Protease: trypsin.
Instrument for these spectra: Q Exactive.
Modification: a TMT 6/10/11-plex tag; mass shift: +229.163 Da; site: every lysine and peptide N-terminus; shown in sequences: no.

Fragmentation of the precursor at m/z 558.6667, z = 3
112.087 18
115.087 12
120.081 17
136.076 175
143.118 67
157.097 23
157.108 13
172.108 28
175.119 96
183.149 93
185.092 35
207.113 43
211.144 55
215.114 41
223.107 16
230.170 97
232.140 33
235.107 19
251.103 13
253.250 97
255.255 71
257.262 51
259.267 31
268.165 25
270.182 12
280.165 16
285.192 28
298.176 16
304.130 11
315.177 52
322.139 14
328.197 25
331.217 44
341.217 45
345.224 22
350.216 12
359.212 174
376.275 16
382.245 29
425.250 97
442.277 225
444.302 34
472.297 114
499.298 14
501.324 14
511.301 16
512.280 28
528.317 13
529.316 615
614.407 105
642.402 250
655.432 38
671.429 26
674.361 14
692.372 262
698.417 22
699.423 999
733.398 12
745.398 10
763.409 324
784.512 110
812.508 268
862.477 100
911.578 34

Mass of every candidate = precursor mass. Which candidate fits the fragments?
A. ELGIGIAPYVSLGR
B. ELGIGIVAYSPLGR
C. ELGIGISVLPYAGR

B. b and y ion matches: 10 for A, 14 for B and 9 for C.

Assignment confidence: 0.99
Ions assigned: {"175.119": "y1", "232.140": "y2", "345.224": "y3", "442.277": "y4", "692.372": "y6", "763.409": "y7", "862.477": "y8", "359.212": "b1", "472.297": "b2", "529.316": "b3", "642.402": "b4", "699.423": "b5", "812.508": "b6", "911.578": "b7", "157.108": "y1-H2O", "215.114": "y2-NH3", "328.197": "y3-NH3", "425.250": "y4-NH3", "512.280": "y5-NH3", "674.361": "y6-H2O", "745.398": "y7-H2O", "331.217": "a1", "444.302": "a2", "501.324": "a3", "614.407": "a4", "671.429": "a5", "784.512": "a6", "157.097": "SP-CO internal", "183.149": "PL-CO internal", "185.092": "SP internal", "207.113": "AY-CO internal", "211.144": "PL internal", "223.107": "YS-CO internal", "235.107": "AY internal", "251.103": "YS internal", "268.165": "PLG internal", "270.182": "GIV internal", "280.165": "SPL-H2O internal", "298.176": "SPL internal", "304.130": "AYS-H2O internal", "322.139": "AYS internal", "341.217": "LGIG internal", "112.087": "immonium R-NH3", "136.076": "immonium Y", "230.170": "whole tag"}